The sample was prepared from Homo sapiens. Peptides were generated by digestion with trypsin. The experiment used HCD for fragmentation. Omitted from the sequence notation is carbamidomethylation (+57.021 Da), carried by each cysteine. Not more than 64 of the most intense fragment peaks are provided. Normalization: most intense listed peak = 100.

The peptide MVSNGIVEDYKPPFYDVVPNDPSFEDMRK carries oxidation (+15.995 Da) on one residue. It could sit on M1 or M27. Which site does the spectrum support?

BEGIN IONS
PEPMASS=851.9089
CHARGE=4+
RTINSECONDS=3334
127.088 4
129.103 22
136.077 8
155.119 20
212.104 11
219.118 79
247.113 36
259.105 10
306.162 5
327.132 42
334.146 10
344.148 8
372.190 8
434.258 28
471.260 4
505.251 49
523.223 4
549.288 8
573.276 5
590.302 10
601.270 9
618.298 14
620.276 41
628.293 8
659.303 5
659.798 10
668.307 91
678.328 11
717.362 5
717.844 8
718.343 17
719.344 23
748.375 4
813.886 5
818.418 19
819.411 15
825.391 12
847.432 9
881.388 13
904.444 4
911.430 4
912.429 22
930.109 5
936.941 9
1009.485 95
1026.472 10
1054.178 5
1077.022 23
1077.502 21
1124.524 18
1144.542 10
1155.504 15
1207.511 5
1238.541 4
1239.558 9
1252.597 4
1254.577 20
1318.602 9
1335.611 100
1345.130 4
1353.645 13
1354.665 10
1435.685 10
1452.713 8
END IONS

It is on M1, making the peptide M[Oxidation]VSNGIVEDYKPPFYDVVPNDPSFEDMRK. y11 2+ at 668.307, y8 at 1009.485 and y11 at 1335.611 can be explained by M1 but not by M27.

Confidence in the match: confident, 99%
Identified fragments: y11 = 1335.61, y8 = 1009.49, y11 2+ = 668.31, a2 = 219.12, y8 2+ = 505.25, int. PND = 327.13, int. PPFYD = 620.28, b2 = 247.11, y3 = 434.26, int. PPFYDV = 719.34, y18 2+ = 1077.02, y1-H2O = 129.10, y7 = 912.43, y18 3+ = 718.34, b6 = 618.30, y6 = 825.39, y5 = 678.33, int. PN = 212.10, b3 = 334.15, int. SNG = 259.11, y11-NH3 2+ = 659.80, a6 = 590.30, b6-NH3 = 601.27, imm(Y) = 136.08, int. VED = 344.15, y4 = 549.29, y12 2+ = 717.84, int. SNGI = 372.19, y11-H2O 2+ = 659.30, b7 = 717.36, int. PFYD = 523.22, b11 = 1252.60